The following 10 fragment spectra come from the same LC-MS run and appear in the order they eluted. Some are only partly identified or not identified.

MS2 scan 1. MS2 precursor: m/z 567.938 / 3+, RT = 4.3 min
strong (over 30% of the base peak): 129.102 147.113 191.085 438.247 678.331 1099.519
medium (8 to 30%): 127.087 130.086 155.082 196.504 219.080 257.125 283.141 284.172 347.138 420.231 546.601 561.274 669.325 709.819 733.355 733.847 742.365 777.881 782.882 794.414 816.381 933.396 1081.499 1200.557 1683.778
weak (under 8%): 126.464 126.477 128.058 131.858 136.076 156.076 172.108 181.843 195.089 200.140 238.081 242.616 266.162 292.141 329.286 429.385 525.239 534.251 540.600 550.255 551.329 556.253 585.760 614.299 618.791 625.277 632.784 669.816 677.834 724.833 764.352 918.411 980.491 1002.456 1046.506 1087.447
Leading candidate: M[+15.9949]AQGAKPGEGGELPGHK with a sodium ion in place of a proton (+21.982 Da); the site is not settled, 90%
Protein: Glutamate synthase [NADH] (SMACR_02431, A0A8S8ZNE8)
Observed mass: 1700.792 Da
Assignments:
129.102 y1-H2O
130.086 y1-NH3
147.113 y1
155.082 b2-CH4SO
191.085 a2
195.089 int. GH
200.140 int. AK
219.080 b2
257.125 int. AQG
266.162 y2-H2O
283.141 b3-CH4SO
284.172 y2
292.141 int. PGH
347.138 b3
438.247 y4
546.601 precursor-CH4SO^3+
550.255 y11^2+
551.329 y5
632.784 b13^2+
669.325 y14-H2O^2+
669.816 y14-NH3^2+
678.331 y14^2+
709.819 b15^2+
733.355 y15-H2O^2+
733.847 y15-NH3^2+
742.365 y15^2+
777.881 y16^2+
794.414 y8
1002.456 y10
1081.499 y11-H2O
1099.519 y11
1200.557 b13-CH4SO

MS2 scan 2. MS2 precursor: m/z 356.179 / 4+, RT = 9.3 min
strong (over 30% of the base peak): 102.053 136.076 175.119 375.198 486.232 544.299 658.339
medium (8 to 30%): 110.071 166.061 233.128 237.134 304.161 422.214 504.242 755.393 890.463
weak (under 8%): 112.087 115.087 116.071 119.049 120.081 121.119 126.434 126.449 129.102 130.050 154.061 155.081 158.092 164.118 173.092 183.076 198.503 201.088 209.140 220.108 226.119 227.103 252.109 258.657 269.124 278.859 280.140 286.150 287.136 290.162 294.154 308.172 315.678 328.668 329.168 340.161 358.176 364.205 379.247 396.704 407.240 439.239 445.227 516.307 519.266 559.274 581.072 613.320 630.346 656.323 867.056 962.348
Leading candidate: VHGLHNPYEAER, 99%
Mods: none
Formula: C62H92N20O19
Share of listed intensity explained: 81%
Bonds covered: 10 of 11
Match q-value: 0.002
Protein: Multicopper oxidase (SMACR_03042, A0A8S8ZTW7)
Observed mass: 1420.687 Da
Assignments:
102.053 imm. E
110.071 imm. H
112.087 imm. R-NH3
136.076 imm. Y
158.092 y1-NH3
173.092 int. EA-CO
175.119 y1
183.076 int. EA-H2O
201.088 int. EA
209.140 a2
237.134 b2
252.109 int. HN
286.150 y2-H2O
287.136 y2-NH3
294.154 b3
304.161 y2
308.172 int. HGL
375.198 y3
379.247 a4
407.240 b4
422.214 int. GLHN
445.227 int. HGLH
486.232 y4-H2O
504.242 y4
516.307 a5
544.299 b5
630.346 a6
658.339 b6
755.393 b7

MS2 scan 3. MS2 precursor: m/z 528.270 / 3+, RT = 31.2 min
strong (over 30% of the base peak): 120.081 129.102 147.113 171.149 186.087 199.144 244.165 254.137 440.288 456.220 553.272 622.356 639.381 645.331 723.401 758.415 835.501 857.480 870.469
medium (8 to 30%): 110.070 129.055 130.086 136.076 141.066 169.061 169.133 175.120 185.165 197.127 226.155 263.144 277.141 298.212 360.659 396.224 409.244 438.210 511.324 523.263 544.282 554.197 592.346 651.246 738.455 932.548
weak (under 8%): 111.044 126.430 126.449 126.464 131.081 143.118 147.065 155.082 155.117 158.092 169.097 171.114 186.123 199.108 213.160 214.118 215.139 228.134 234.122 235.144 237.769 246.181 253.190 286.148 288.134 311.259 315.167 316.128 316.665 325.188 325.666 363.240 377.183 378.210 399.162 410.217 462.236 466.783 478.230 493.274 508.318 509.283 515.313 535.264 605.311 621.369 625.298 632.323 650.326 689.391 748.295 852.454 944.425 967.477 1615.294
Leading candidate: RES[+79.9663]TPPPVQAPVPK, 60%; or REST[+79.9663]PPPVQAPVPK, 40%
The fragments leave the site open.
Protein: Coronin (SMACR_02227, A0A8S8ZN49)
Observed mass: 1581.788 Da
Assignments under the best match:
129.102 y1-H2O
130.086 y1-NH3
147.113 y1
169.097 int. AP
169.133 int. PV-CO
171.114 int. TP-CO
197.127 int. PV
199.108 int. TP
226.155 y2-H2O
228.134 int. VQ
244.165 y2
277.141 b5-H3PO4^2+
286.148 b2
325.188 int. PVQ
325.666 b6-H3PO4^2+
396.224 int. PVQA
440.288 y4
456.220 b4-H3PO4
466.783 y9^2+
493.274 int. PPVQA
511.324 y5
515.313 y10^2+
553.272 b5-H3PO4
554.197 b4
592.346 int. PVQAPV
622.356 y6-NH3
639.381 y6
650.326 b6-H3PO4
651.246 b5
738.455 y7
748.295 b6
835.501 y8
932.548 y9
944.425 b8

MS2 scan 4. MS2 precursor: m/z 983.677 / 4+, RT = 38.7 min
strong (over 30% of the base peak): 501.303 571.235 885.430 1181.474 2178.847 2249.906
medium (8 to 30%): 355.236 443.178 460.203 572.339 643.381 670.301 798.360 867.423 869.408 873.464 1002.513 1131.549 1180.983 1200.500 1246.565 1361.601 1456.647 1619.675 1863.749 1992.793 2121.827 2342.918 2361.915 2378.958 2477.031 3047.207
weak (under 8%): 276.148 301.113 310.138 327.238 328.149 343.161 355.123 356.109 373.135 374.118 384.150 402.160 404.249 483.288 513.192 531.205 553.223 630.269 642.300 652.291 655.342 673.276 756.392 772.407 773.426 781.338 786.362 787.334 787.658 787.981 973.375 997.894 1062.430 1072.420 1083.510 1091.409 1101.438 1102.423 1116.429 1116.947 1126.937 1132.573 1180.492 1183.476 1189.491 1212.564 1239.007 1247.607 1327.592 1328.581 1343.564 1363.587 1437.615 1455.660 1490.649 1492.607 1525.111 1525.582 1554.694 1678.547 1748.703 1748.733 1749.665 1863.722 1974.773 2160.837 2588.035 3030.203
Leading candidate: AAIVN[+0.9840]GQTEPTEDQVQAGEEDEEEDDEETEAAPKEK, 90%; or AAIVNGQ[+0.9840]TEPTEDQVQAGEEDEEEDDEETEAAPKEK, 5%
The fragments leave the site open.
Mods: deamidation on N5
Formula: C159H247N41O75
Share of listed intensity explained: 71%
Bonds covered: 26 of 35
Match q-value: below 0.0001
Protein: Nucleosome assembly protein (SMACR_04506, A0A8S9A309)
Observed mass: 3930.679 Da
Assignments under the best match:
301.113 int. N[+0.9840]GQ
310.138 int. TEP-H2O
327.238 a4
328.149 int. TEP
343.161 int. DQV
355.123 int. EDQ-H2O
355.236 b4
356.109 int. EED-H2O
373.135 int. EDQ
374.118 int. EED
402.160 int. N[+0.9840]GQT
404.249 y3
443.178 int. PTED
483.288 y4-H2O
501.303 y4
571.235 int. PTEDQ
572.339 y5
643.381 y6
655.342 b7
670.301 int. PTEDQV
756.392 b8
772.407 y7
867.423 b9-H2O
873.464 y8
885.430 b9
1002.513 y9
1116.429 y20-H2O^2+
1116.947 y20-NH3^2+
1131.549 y10
1180.492 y21-H2O^2+
1180.983 y21-NH3^2+
1189.491 y21^2+
1212.564 b12
1239.007 y22^2+
1246.565 y11
1327.592 b13
1361.601 y12
1455.660 b14
1490.649 y13
1619.675 y14
1748.733 y15
1863.749 y16
1974.773 y17-H2O
1992.793 y17
2121.827 y18
2160.837 y19-H2O
2178.847 y19
2249.906 y20
2477.031 y22
2588.035 y23-NH3
3030.203 y27-NH3
3047.207 y27

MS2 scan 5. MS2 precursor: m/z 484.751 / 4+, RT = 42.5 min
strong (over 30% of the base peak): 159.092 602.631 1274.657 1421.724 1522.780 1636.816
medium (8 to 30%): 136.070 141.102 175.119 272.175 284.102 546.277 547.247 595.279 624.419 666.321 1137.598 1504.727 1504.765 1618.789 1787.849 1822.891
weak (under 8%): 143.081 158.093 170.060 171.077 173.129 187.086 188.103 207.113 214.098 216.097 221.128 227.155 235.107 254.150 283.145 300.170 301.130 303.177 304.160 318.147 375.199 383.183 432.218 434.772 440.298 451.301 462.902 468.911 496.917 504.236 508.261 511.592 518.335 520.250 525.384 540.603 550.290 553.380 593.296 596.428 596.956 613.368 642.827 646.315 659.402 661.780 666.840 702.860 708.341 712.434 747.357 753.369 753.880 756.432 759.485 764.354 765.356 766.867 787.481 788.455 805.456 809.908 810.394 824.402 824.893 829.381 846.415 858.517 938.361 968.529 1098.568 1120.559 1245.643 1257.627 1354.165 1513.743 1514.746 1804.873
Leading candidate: LWNTFHD[-18.0106]GDRVEPIVR, 45%; or LWNTFHDGD[-18.0106]RVEPIVR, 40%
The fragments leave the site open.
Protein: NADP-dependent oxidoreductase domain-containing protein (SMACR_04649, A0A8S8ZGR5)
Observed mass: 1934.975 Da
Assignments under the best match:
158.093 y1-NH3
159.092 imm. W
175.119 y1
188.103 int. NT-CO
216.097 int. NT
272.175 a2
300.170 b2
301.130 int. WN
434.772 y7^2+
508.261 y13^3+
546.277 y14^3+
613.368 y5
702.860 y12-NH3^2+
712.434 y6
809.908 y14-H2O^2+
810.394 y14-NH3^2+
1137.598 y10
1257.627 y11-NH3
1274.657 y11
1421.724 y12
1504.765 y13-H2O
1522.780 y13
1636.816 y14
1804.873 y15-H2O
1822.891 y15

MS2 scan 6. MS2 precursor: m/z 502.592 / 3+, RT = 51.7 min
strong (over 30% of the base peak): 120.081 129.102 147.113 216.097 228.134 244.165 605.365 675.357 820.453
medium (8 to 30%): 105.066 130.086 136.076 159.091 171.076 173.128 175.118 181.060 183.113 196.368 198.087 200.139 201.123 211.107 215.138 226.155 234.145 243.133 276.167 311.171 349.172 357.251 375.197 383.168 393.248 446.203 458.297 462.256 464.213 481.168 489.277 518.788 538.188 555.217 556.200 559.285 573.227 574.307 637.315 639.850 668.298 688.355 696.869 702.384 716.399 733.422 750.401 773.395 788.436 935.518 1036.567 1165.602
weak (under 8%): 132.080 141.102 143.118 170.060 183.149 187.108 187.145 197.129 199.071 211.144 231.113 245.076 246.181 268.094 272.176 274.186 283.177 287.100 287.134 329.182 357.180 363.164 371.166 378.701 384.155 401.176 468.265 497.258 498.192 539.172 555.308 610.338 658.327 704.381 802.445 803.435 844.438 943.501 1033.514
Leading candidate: QSANN[+0.9840]GISQFTLPK, 90%
Mods: deamidation on N5
Formula: C65H104N18O23
Share of listed intensity explained: 54%
Bonds covered: 11 of 13
Protein: Peptide N-acetyl-beta-D-glucosaminyl asparaginase amidase A N-terminal domain-containing protein (SMACR_08359, A0A8S8ZKQ0)
Observed mass: 1504.754 Da
Assignments:
120.081 imm. F
129.102 y1-H2O
130.086 y1-NH3
147.113 y1
173.128 int. IS-CO
183.113 int. IS-H2O
183.149 int. LP-CO
187.145 int. TL-CO
197.129 int. TL-H2O
198.087 b2-H2O
199.071 b2-NH3
201.123 int. IS
211.144 int. LP
215.138 int. TL
216.097 b2
226.155 y2-H2O
244.165 y2
287.100 int. NN[+0.9840]G
287.134 b3
311.171 int. ISQ-H2O
329.182 int. ISQ
357.251 y3
363.164 int. SQF
383.168 b4-H2O
384.155 b4-NH3
401.176 b4
458.297 y4
464.213 int. SQFT
498.192 b5-H2O
555.217 b6-H2O
556.200 b6-NH3
573.227 b6
605.365 y5
668.298 b7-H2O
716.399 y6-NH3
733.422 y6
802.445 y7-H2O
803.435 y7-NH3
820.453 y7

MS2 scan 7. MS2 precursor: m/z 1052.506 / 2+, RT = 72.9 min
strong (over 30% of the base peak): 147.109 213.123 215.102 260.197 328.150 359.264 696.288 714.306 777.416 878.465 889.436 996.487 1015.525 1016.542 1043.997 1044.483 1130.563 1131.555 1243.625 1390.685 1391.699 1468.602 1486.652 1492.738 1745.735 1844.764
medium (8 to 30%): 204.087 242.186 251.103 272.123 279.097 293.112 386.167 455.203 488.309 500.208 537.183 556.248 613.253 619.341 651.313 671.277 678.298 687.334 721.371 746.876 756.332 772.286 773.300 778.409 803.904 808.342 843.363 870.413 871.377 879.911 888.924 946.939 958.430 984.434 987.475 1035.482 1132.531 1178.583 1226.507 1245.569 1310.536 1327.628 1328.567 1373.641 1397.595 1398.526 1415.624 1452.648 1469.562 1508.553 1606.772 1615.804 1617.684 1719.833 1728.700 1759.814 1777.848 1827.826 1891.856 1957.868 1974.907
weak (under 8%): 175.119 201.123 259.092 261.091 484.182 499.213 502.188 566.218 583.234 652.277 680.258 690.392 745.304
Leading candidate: [+43.0058]-AVNGNNTFLDHTSAMEVLK, 85%
Mods: carbamylation on the N-terminus
Formula: C89H142N26O31S
Share of listed intensity explained: 35%
Bonds covered: 13 of 18
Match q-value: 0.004
Protein: Inosine-5'-monophosphate dehydrogenase (SMACR_02848, A0A8S8ZTT4)
Observed mass: 2102.997 Da
Assignments:
242.186 y2-H2O
260.197 y2
359.264 y3
488.309 y4
619.341 y5
687.334 y12-NH3^2+
690.392 y6
714.306 b7
777.416 y7
843.363 b8-H2O
878.465 y8
879.911 y16-H2O^2+
888.924 y16^2+
1015.525 y9
1043.997 precursor-NH3^2+
1130.563 y10
1243.625 y11
1327.628 b12
1390.685 y12
1397.595 b13-NH3
1719.833 y15
1728.700 b16-NH3
1745.735 b16
1759.814 y16-NH3
1827.826 b17-NH3

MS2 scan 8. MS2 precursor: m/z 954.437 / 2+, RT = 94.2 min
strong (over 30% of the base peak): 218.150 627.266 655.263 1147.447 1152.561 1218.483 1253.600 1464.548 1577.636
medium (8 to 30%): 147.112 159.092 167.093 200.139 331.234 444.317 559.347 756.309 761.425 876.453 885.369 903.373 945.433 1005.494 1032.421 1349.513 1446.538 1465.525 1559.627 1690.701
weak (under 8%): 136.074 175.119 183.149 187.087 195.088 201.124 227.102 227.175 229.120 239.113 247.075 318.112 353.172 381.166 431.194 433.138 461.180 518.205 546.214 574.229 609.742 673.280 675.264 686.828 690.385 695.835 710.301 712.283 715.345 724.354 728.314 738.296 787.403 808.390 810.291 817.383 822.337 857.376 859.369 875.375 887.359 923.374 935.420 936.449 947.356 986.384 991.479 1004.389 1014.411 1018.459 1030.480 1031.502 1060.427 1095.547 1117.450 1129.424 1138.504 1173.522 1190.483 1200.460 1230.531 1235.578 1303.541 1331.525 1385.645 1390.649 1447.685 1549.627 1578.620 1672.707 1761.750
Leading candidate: [-18.0106]-EYWGHTFEDAMDLIAK, 50%
Observed mass: 1906.859 Da
Assignments:
136.074 imm. Y
147.112 y1
159.092 imm. W
167.093 int. GH-CO
195.088 int. GH
200.139 y2-H2O
201.124 y2-NH3
218.150 y2
227.175 int. LI
229.120 int. DL
239.113 int. HT
247.075 int. MD
318.112 int. DAM
331.234 y3
381.166 int. WGH
431.194 int. AMDL
433.138 int. DAMD
444.317 y4
461.180 b3
518.205 b4
559.347 y5
574.229 b9^2+
609.742 b10^2+
627.266 a5
655.263 b5
675.264 b11^2+
686.828 y12-H2O^2+
690.385 y6
695.835 y12^2+
715.345 y13-H2O^2+
724.354 y13^2+
728.314 a6
738.296 b6-H2O
756.309 b6
761.425 y7
808.390 y14-H2O^2+
817.383 y14^2+
876.453 y8
885.369 b7-H2O
903.373 b7
945.433 precursor-H2O^2+
1005.494 y9
1014.411 b8-H2O
1032.421 b8
1129.424 b9-H2O
1147.447 b9
1152.561 y10
1190.483 a10
1200.460 b10-H2O
1218.483 b10
1235.578 y11-H2O
1253.600 y11
1331.525 b11-H2O
1349.513 b11
1390.649 y12
1446.538 b12-H2O
1447.685 y13
1464.548 b12
1559.627 b13-H2O
1577.636 b13
1672.707 b14-H2O
1690.701 b14
1761.750 b15

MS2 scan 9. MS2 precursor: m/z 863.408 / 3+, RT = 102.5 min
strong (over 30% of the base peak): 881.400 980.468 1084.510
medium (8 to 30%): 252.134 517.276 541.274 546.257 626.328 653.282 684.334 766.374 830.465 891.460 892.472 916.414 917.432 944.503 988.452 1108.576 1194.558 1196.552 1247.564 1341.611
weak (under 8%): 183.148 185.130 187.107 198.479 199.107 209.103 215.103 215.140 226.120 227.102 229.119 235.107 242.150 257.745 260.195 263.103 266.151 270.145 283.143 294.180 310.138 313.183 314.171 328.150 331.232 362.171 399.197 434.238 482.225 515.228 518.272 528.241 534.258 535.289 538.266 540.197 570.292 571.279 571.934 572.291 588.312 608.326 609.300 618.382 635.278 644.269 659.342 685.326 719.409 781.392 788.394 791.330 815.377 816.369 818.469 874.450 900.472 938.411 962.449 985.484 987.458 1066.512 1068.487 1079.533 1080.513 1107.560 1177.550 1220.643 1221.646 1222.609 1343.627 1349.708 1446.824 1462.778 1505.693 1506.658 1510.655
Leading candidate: AHDESLLDVVDFYPATMNEFFK, 99%
Mods: none
Formula: C119H170N26O37S
Share of listed intensity explained: 54%
Bonds covered: 16 of 21
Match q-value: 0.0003
Protein: Metallo-beta-lactamase domain-containing protein (SMACR_07719, A0A8S8ZB48)
Observed mass: 2587.202 Da
Assignments:
187.107 int. DV-CO
209.103 b2
215.103 int. DV
229.119 int. LD
235.107 int. DF-CO
252.134 int. PAT-H2O
263.103 int. DF
270.145 int. PAT
294.180 y2
314.171 int. DVV
362.171 int. VDF
515.228 int. PATMN
540.197 b5
570.292 y4
635.278 b6-H2O
644.269 int. PATMNE
653.282 b6
684.334 y5
766.374 b7
815.377 y6
881.400 b8
916.414 y7
962.449 b9-H2O
980.468 b9
987.458 y8
1066.512 y9-H2O
1079.533 b10
1084.510 y9
1194.558 b11
1247.564 y10
1341.611 b12

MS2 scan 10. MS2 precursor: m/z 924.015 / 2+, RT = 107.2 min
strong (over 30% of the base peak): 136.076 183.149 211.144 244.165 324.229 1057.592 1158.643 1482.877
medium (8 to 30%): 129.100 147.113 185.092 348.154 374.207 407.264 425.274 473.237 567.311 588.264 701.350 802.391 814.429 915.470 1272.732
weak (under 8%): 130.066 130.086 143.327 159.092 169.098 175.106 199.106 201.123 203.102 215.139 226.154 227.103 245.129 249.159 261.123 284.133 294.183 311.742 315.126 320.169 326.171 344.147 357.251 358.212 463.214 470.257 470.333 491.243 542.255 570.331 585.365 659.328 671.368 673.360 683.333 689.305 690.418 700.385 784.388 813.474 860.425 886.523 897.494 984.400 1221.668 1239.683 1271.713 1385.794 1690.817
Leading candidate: TTYPLLTPFIDDIIPK, 99%
Mods: none
Formula: C89H139N17O25
Share of listed intensity explained: 70%
Bonds covered: 12 of 15
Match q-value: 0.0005
Protein: Translation machinery-associated protein 20 (SMACR_03761, A0A8S8ZH57)
Observed mass: 1846.015 Da
Assignments:
130.086 y1-NH3
136.076 imm. Y
147.113 y1
175.106 a2
183.149 int. PL-CO
185.092 b2-H2O
199.106 int. TP
203.102 b2
211.144 int. PL
215.139 int. LT
226.154 y2-H2O
244.165 y2
245.129 int. PF
261.123 int. YP
324.229 int. PLL
344.147 int. IDD
348.154 b3-H2O
357.251 y3
358.212 int. PFI
374.207 int. YPL
425.274 int. PLLT
463.214 b4
470.333 y4
473.237 int. PFID
585.365 y5
588.264 int. PFIDD
671.368 b6-H2O
700.385 y6
701.350 int. PFIDDI
813.474 y7
1057.592 y9
1158.643 y10
1271.713 y11

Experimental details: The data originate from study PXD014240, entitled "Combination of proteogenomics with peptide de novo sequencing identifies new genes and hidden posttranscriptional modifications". The sample material stems from Sordaria macrospora. The digestion used trypsin.